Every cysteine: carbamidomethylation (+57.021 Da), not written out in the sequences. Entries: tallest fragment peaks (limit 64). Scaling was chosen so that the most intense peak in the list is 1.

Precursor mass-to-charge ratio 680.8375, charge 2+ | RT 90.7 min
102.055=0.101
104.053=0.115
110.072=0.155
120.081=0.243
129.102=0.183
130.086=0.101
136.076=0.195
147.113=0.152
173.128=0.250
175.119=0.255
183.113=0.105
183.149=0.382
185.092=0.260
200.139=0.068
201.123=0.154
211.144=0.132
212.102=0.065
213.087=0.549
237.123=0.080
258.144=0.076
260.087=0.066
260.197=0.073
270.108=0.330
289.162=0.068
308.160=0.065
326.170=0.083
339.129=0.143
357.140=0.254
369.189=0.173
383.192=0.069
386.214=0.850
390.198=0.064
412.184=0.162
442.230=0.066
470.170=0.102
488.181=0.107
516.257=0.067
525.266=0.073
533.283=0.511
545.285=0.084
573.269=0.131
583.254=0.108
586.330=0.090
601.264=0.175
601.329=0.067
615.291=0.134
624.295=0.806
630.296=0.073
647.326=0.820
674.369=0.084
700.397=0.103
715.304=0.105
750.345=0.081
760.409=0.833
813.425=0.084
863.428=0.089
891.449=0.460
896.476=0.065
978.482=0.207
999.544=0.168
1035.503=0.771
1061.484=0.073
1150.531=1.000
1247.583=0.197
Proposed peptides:
* LPDGSMLNFPNR (firm)
Modifications: none; Molecular formula: C59H93N17O18S; Mass error: -0.1 ppm; Bond coverage: 11 of 11; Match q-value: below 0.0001; Order taken from the database: none
Identified fragments:
ion	m/z
y10	1150.531
y3	386.214
y6	760.409
y5	647.326
y11^2	624.295
y9	1035.503
int(PD)	213.087
y4	533.283
y7	891.449
a2	183.149
int(PDG)	270.108
int(PD-CO)	185.092
y1	175.119
int(PDGS)	357.140
immonium F	120.081
y8	978.482
y11	1247.583
b6	601.264
y3-NH3	369.189
y11-H2O^2	615.291
b2	211.144
a6	573.269
immonium M	104.053
b6-H2O	583.254
int(PDGSM)	488.181
b3	326.170
y5-NH3	630.296
b4	383.192
y2	289.162
y4-NH3	516.257
int(DGS)	260.087
int(PN)	212.102
b3-H2O	308.160

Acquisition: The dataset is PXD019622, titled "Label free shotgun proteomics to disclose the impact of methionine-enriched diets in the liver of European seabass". Taxon: Dicentrarchus labrax. Experimental condition: material: liver; time: 85 days of feeding. The sample was digested using trypsin. The instrument used was Q Exactive.